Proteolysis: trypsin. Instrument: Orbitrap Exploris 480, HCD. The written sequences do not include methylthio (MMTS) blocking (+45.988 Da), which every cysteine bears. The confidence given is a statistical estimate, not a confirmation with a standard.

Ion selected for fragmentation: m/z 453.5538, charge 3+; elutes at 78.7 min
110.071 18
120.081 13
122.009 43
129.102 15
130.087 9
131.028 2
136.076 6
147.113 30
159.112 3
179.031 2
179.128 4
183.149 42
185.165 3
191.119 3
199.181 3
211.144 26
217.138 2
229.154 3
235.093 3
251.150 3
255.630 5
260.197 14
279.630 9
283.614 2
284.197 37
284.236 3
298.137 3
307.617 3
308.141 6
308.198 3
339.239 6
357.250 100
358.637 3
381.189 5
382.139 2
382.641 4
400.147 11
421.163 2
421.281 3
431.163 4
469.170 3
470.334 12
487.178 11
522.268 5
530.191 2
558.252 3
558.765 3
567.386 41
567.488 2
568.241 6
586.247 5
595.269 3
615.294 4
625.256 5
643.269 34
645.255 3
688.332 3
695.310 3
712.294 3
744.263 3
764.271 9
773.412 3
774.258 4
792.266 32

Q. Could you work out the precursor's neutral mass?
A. Result 1357.640 Da; calc: (m/z − 1.00728) × 3.

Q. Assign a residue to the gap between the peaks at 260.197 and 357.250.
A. Peak-to-peak difference 97.053; matches proline (P), residue mass 97.053.

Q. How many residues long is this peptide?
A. The peptide has 12 residues.

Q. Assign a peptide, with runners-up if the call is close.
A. CLHSVGCPLPLK
P(correct): 0.99

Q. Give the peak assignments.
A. {"110.071": "imm H", "122.009": "a1", "129.102": "y1-18", "130.087": "y1-17", "147.113": "y1", "179.128": "y3(2+)", "183.149": "internal-PL-28", "211.144": "internal-PL", "235.093": "a2", "251.150": "internal-LH", "260.197": "y2", "284.197": "y5(2+)", "308.198": "internal-PLP", "339.239": "y3-18", "357.250": "y3", "381.189": "internal-HSVG", "382.139": "b3-18", "400.147": "b3", "421.281": "internal-PLPL", "469.170": "b4-18", "470.334": "y4", "487.178": "b4", "558.252": "a5", "567.386": "y5", "568.241": "b5-18", "586.247": "b5", "625.256": "b6-18", "643.269": "b6", "764.271": "a7", "773.412": "y7", "774.258": "b7-18", "792.266": "b7"}